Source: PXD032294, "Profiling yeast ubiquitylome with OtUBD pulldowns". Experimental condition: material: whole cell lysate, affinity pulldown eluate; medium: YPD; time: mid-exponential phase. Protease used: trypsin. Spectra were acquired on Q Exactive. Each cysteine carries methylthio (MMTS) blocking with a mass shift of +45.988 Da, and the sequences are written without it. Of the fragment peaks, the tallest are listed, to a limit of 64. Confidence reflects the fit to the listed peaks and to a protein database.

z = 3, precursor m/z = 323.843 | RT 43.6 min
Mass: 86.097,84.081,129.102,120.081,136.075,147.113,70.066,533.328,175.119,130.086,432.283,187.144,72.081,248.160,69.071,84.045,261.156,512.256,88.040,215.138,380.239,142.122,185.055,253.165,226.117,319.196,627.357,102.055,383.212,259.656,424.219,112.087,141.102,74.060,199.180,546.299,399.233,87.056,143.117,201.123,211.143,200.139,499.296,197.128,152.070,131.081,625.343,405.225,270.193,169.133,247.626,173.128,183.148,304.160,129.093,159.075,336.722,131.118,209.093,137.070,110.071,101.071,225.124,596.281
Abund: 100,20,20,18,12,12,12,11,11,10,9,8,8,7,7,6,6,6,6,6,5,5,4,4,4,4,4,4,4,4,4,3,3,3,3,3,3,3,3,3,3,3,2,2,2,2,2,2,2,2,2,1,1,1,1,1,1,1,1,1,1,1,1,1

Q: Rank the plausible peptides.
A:
- IREFYNK | 0.98

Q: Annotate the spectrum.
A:
147.113	y1 +K
74.060	y1 2+
261.156	y2 +N
131.081	y2 2+
424.219	y3 +Y
270.193	b2 +IR
399.233	b3 +E
546.299	b4 +F
129.102	y1-H2O
130.086	y1-NH3
253.165	b2-NH3
596.281	internal REFY
84.045	imm(E-H2O)
84.081	imm(K-NH3)
86.097	imm(L/I)
87.056	imm(N)
102.055	imm(E)
112.087	imm(R-NH3)
120.081	imm(F)
136.075	imm(Y)

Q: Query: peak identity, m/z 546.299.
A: m/z 546.299 = b4; the first 4 residues (IREF), charge 1+.